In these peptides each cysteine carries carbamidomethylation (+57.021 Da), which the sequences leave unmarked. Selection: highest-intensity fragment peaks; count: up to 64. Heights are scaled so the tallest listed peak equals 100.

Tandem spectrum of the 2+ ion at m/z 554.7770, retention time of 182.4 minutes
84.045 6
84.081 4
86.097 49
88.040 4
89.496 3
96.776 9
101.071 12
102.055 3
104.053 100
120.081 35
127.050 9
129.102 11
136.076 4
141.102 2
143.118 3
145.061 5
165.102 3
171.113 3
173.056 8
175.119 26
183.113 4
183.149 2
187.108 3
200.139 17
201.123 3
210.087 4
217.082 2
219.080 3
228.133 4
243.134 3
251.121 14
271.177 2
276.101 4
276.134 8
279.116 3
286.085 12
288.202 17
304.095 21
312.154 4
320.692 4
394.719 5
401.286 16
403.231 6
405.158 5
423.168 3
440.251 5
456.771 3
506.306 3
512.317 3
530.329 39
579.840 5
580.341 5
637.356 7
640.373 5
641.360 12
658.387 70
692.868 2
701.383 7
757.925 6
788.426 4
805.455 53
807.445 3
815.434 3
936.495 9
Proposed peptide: GDMFQELLR
Assignment confidence: high
Next best: none in contention
PTMs: none | Intensity explained: 78% | Backbone bonds with an ion: 7 of 8 | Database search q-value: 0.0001 | Order taken from the database: G1-D2
Annotation:
y1	175.12
y2	288.20
y3	401.29
y4	530.33
y5	658.39
y6	805.46
y6²⁺	403.23
y7	936.50
b2	173.06
b3	304.10
y2-NH3	271.18
y4-H2O	512.32
y5-H2O	640.37
y5-NH3	641.36
y5-H2O²⁺	320.69
y6-NH3	788.43
y6-NH3²⁺	394.72
b3-H2O	286.09
a2	145.06
a3	276.10
int(EL)	243.13
int(MF-CO)	251.12
int(FQ)	276.13
int(MF)	279.12
Imm-E-H2O	84.05
Imm-L/I	86.10
Imm-D	88.04
Imm-Q	101.07
Imm-E	102.06
Imm-M	104.05
Imm-F	120.08

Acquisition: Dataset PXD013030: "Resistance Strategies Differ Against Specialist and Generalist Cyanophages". Conditions of this sample: organism: Synechococcus; treatment: cyanophage infection. The sample was digested using trypsin. MS/MS on Q Exactive, fragmentation by HCD.